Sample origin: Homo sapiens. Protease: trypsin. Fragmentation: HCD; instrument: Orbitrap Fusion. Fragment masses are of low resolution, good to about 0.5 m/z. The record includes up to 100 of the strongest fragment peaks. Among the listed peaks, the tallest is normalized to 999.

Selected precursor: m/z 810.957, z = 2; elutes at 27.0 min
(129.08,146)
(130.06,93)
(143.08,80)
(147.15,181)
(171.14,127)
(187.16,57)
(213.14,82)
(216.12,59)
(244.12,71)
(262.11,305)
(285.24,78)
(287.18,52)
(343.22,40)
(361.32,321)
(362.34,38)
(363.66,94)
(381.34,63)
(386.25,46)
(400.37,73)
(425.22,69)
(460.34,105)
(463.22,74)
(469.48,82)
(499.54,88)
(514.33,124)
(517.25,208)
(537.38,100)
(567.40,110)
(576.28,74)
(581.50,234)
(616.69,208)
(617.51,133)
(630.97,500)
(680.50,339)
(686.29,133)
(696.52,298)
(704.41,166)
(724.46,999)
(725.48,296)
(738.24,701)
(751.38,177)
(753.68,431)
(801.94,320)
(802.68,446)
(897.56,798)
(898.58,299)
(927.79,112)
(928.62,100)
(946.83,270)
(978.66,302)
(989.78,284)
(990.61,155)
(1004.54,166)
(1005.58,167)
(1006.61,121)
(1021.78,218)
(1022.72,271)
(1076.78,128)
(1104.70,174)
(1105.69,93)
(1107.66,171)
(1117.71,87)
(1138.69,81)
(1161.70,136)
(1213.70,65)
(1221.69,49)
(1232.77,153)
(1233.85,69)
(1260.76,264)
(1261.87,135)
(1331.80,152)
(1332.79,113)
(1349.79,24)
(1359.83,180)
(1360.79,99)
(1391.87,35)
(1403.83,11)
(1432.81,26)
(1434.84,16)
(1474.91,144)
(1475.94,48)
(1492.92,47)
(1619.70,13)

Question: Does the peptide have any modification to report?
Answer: None.

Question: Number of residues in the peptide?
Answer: Its length is 15 residues.

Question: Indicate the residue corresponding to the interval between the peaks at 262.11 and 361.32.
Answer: The observed gap, 99.21, agrees with the residue mass of valine (V), 99.07.

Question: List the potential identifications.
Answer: DRKNPLPPSVGVVDK (prob. 0.99)

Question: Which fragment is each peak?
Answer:
m/z 147.15: y1+ +K
m/z 262.11: y2+ +D
m/z 361.32: y3+ +V
m/z 460.34: y4+ +V
m/z 517.25: y5+ +G
m/z 897.56: y9+
m/z 1107.66: y11+ +PL
m/z 1221.69: y12+ +N
m/z 1349.79: y13+ +K
m/z 753.68: y14++ +R
m/z 400.37: b3+ +DRK
m/z 514.33: b4+ +N
m/z 724.46: b6+ +PL
m/z 1005.58: b9+ +PPS
m/z 1104.70: b10+ +V
m/z 1161.70: b11+ +G
m/z 581.50: b11++
m/z 1260.76: b12+ +V
m/z 630.97: b12++
m/z 1359.83: b13+ +V
m/z 680.50: b13++
m/z 1474.91: b14+ +D
m/z 738.24: b14++
m/z 129.08: y1-H2O+
m/z 696.52: a6+
m/z 1232.77: a12+
m/z 1331.80: y13-H2O+ or a13+
m/z 801.94: p-H2O++
m/z 362.34: y3+ isotope
m/z 725.48: b6+ isotope
m/z 898.58: y9+ isotope
m/z 1006.61: b9+ isotope
m/z 1105.69: b10+ isotope
m/z 1261.87: b12+ isotope
m/z 1360.79: b13+ isotope
m/z 1475.94: b14+ isotope